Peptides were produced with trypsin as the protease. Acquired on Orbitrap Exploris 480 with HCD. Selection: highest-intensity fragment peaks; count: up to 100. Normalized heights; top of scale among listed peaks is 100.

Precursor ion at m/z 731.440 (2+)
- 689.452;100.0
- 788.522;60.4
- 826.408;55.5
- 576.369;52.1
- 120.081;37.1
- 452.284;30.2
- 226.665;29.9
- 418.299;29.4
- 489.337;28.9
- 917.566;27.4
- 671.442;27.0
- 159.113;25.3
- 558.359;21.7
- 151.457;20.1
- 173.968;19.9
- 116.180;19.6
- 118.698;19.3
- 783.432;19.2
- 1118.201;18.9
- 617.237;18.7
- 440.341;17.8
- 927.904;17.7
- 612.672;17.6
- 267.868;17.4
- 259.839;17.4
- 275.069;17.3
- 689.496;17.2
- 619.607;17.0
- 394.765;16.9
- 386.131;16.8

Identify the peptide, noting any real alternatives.
(tmtpro)-LASIVEQVSVL
Probability correct: 0.99
Other contenders: none

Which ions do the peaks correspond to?
  418.299 b1
  489.337 b2
  558.359 b3-H2O
  576.369 b3
  671.442 b4-H2O
  689.452 b4
  788.522 b5
  917.566 b6

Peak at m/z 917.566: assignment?
The peak at m/z 917.566 is assigned to b6, which represents the first 6 residues (LASIVE), charge 1+.